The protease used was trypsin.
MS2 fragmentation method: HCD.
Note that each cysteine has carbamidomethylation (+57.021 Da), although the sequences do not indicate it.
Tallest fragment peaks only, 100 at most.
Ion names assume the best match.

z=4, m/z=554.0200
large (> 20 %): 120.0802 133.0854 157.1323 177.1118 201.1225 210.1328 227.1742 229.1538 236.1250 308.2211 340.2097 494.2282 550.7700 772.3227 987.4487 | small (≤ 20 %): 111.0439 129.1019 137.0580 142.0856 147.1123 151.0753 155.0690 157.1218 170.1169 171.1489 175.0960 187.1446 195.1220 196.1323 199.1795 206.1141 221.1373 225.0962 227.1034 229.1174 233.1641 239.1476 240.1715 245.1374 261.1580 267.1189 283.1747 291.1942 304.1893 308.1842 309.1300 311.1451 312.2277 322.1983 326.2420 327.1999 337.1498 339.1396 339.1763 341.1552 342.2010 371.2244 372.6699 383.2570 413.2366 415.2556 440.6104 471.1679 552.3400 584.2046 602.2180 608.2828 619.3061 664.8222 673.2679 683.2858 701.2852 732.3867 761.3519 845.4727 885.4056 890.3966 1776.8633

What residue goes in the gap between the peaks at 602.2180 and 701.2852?
Here the gap is 99.0672, a match for valine (V) with its residue mass of 99.0684.

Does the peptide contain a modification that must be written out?
Yes. To be listed: deamidation on N3.

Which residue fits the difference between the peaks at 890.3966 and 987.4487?
The spacing of 97.0521 matches proline (P), whose residue mass is 97.0528.

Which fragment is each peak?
{"y1": 147.1123, "y6": 761.3519, "y7": 890.3966, "y8": 987.4487, "y8++": 494.2282, "y9++": 550.7700, "y10++": 608.2828, "y11++": 664.8222, "b2": 225.0962, "b5": 602.2180, "b6": 701.2852, "b7": 772.3227, "b8": 885.4056, "y1-H2O": 129.1019, "y6-NH3++": 372.6699, "b5-H2O": 584.2046, "internal ILD": 342.2010, "internal AILD": 413.2366, "F immonium": 120.0802}

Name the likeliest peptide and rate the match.
1. SHN[+0.9840]DFVAILDLPEGEHQYK [90%]

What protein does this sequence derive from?
5'-AMP-activated protein kinase subunit beta-2 (PRKAB2, O43741), residues 108 to 126.

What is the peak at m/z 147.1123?
m/z 147.1123: y1, the last residue (K), charge 1+.

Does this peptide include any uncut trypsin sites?
Zero.